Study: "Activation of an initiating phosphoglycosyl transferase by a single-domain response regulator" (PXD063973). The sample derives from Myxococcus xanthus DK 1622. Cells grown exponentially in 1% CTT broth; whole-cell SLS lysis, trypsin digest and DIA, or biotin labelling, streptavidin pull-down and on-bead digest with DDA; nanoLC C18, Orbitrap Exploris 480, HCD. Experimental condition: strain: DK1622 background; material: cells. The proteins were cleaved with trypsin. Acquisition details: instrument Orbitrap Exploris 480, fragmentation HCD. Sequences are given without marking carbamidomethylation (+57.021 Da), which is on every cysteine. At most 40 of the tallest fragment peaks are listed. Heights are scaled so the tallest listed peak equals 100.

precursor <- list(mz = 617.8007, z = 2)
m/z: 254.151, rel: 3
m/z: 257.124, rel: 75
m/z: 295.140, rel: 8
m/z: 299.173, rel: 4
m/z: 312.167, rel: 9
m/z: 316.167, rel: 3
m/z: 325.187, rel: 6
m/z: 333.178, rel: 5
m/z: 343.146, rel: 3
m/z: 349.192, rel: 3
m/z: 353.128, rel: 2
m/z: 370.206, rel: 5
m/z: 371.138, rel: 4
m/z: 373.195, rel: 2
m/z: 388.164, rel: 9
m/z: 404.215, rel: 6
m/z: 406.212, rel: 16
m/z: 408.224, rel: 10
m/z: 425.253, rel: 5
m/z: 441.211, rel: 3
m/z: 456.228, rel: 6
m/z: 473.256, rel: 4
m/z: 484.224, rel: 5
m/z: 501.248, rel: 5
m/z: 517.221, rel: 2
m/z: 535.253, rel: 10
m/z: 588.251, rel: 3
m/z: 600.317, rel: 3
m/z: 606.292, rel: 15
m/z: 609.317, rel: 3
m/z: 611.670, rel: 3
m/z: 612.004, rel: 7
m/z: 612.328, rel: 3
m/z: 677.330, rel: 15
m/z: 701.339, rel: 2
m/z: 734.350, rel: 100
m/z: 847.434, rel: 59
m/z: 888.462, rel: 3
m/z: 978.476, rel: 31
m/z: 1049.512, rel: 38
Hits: {"GQAMLGAAEGMAK": 0.99}
Mods: none
Precursor mass error: +1.8 ppm
Share of listed intensity explained: 79%
Source protein: Antifreeze protein (MXAN_5582, Q1D0V2)
Observed mass: 1233.587 Da
Cleavage: one end was not made by the enzyme
Order taken from the database: G1-Q2, M11-K13
Ion assignments: {"b3": 257.12, "internal AML": 316.17, "y3": 349.19, "b4-NH3": 371.14, "b4": 388.16, "y4": 406.21, "a5": 473.26, "b5-NH3": 484.22, "b5": 501.25, "y5": 535.25, "y6": 606.29, "y7": 677.33, "y8": 734.35, "y9": 847.43, "y10": 978.48, "y11": 1049.51}